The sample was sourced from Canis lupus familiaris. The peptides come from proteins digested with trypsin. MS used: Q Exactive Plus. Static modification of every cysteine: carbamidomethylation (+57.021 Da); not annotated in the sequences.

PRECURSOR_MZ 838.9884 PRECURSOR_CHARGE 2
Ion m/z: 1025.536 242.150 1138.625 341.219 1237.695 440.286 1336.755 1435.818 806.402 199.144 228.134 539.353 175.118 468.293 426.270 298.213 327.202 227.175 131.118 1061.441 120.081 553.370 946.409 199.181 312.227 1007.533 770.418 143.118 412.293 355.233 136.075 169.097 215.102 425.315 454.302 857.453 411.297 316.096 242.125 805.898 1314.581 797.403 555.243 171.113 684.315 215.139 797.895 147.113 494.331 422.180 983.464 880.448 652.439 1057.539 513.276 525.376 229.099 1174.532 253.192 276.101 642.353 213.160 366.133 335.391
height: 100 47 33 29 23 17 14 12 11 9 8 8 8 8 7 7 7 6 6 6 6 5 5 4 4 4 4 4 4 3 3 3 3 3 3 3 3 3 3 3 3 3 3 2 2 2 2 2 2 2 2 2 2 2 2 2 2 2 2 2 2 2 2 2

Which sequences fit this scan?
IQVVVLPASGASSPPVR
Match confidence: 0.99

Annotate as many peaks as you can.
m/z 169.097: internal PA
m/z 175.118: y1
m/z 199.144: internal VV
m/z 213.160: internal VL
m/z 228.134: internal QV
m/z 242.150: b2
m/z 298.213: internal VVV
m/z 312.227: internal VVL
m/z 327.202: internal QVV
m/z 341.219: b3
m/z 411.297: internal VVVL
m/z 412.293: a4
m/z 426.270: internal QVVV
m/z 440.286: b4
m/z 468.293: y4
m/z 513.276: y11^2+
m/z 539.353: b5
m/z 642.353: y6
m/z 652.439: b6
m/z 770.418: y8
m/z 857.453: y9
m/z 1007.533: y11-H2O
m/z 1025.536: y11
m/z 1138.625: y12
m/z 1237.695: y13
m/z 1336.755: y14
m/z 1435.818: y15

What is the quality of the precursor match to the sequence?
The m/z should be 838.9883 in theory, so the error is +0.1 ppm.

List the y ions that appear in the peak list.
y1, y4, y6, y8, y9, y11, y12, y13, y14 and y15.

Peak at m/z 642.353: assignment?
m/z 642.353 is identified as y6, representing the last 6 residues (SSPPVR), charge 1+.

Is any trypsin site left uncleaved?
Zero.